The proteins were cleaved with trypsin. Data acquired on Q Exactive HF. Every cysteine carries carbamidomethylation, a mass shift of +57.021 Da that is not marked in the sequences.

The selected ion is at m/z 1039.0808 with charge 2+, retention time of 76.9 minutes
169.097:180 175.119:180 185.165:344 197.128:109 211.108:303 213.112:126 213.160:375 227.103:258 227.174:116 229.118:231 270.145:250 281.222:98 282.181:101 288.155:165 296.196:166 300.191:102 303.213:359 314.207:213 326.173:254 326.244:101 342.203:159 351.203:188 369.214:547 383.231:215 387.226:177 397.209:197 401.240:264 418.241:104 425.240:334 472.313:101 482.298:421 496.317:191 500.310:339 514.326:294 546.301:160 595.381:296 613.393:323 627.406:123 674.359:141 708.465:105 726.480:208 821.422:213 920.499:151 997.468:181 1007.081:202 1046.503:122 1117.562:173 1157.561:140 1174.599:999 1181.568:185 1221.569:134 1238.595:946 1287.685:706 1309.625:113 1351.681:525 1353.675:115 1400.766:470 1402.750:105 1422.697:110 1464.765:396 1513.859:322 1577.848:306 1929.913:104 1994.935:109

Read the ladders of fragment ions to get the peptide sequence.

The neutral mass calculated from the precursor m/z 1039.0808 and charge 2+ is 2076.147 Da.

y series, C-terminal residue first, counted from water plus a proton (19.018):
y2 303.213: +284.195 = a gap (could be K + R, in either order)
y3 418.241: +115.028 = D
y4 546.301: +128.060 = Q
y5 674.359: +128.058 = Q
y6 821.422: +147.063 = F
y7 920.499: +99.077 = V
y9 1181.568: +261.069 = a gap (could be C(+57.02) + T, or M(+15.99) + N, in either order)
y10 1238.595: +57.027 = G
y11 1351.681: +113.086 = L/I
y12 1464.765: +113.084 = L/I
y13 1577.848: +113.083 = L/I
Last y -> MH+ (whole peptide): 499.31 = a stretch of undetermined residues

Reading from the N-terminal end, the b series starts at a proton (1.007):
b2 213.160: +212.153 = a gap (could be L/I + V, in either order)
b3 300.191: +87.031 = S
b4 387.226: +87.035 = S
b5 500.310: +113.084 = L/I
b6 613.393: +113.083 = L/I
b7 726.480: +113.087 = L/I

That gives <212.153>SSLLLLG<261.069>VFQQD<284.195>; these steps do not settle the rest. Leu and Ile weigh the same, so both are written L.

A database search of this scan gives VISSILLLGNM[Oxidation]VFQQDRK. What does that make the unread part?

VI weighs 212.152, for the gap of 212.153.
NM[Oxidation] weighs 261.078, for the gap of 261.069.
RK weighs 284.196, for the gap of 284.195.
Total: 2076.140 Da calculated, 2076.147 Da from the precursor.

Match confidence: secure, 99%
Ions assigned: 303.213 (y2), 418.241 (y3), 546.301 (y4), 674.359 (y5), 821.422 (y6), 920.499 (y7), 1181.568 (y9), 1238.595 (y10), 1351.681 (y11), 1464.765 (y12), 1577.848 (y13), 213.160 (b2), 300.191 (b3), 387.226 (b4), 500.310 (b5), 613.393 (b6), 726.480 (b7), 1174.599 (y10-CH4SO), 1221.569 (y10-NH3), 1287.685 (y11-CH4SO), 1400.766 (y12-CH4SO), 282.181 (b3-H2O), 369.214 (b4-H2O), 482.298 (b5-H2O), 595.381 (b6-H2O), 708.465 (b7-H2O), 1513.859 (b14-H2O), 185.165 (a2), 472.313 (a5), 1007.081 (parent-CH4SO²⁺), 227.174 (internal-IL), 270.145 (internal-ISS-H2O), 288.155 (internal-ISS), 296.196 (internal-SIL-H2O), 314.207 (internal-SIL), 401.240 (internal-ISSI)